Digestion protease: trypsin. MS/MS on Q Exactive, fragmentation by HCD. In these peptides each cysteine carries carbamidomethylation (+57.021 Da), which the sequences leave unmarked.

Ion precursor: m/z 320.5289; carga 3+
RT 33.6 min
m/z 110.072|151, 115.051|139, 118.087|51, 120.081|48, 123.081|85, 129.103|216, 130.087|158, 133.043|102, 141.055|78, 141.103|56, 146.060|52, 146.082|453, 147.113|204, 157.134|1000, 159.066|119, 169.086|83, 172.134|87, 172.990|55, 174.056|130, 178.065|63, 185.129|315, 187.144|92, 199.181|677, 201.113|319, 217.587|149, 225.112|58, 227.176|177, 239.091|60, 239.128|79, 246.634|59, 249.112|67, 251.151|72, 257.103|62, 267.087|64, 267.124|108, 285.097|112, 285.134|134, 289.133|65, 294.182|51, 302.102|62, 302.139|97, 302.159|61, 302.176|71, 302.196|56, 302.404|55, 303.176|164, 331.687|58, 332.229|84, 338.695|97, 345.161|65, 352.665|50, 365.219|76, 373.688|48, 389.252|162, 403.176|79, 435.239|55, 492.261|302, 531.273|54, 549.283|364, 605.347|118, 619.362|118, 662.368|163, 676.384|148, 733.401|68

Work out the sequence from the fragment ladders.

In neutral form, the 3+ precursor at m/z 320.5289 has a mass of 958.565 Da.

The y ions, taken from the C-terminus, build up from water plus a proton (19.018):
y1 147.113: +128.095 = K
y ion 389.252: +242.139 = a gap that could be E + L/I, or K + N
y ion 549.283: +160.031 = C(+57.02)
y ion 662.368: +113.085 = L/I
y ion 733.401: +71.033 = A
Remaining mass between the last y ion and MH+: 226.17 = perhaps L/I + L/I

Putting the steps together: [226.17 Da]ALC[242.139 Da]K. This is not a full sequence. Each L may be isoleucine.

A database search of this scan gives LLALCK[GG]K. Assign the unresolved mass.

Gap 226.17 -> LL (226.168)
Gap 242.139 -> K[GG] (242.138)
Whole peptide: calculated 958.563 Da, measured 958.565.

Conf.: confident, 99%
Fragment matches: 129.10 (y1-H2O); 130.09 (y1-NH3); 133.04 (Imm-C(cam)); 147.11 (y1); 199.18 (a2); 227.18 (b2); 331.69 (y4 2+); 345.16 (int ALC); 389.25 (y2); 531.27 (y3-H2O); 549.28 (y3); 662.37 (y4); 733.40 (y5)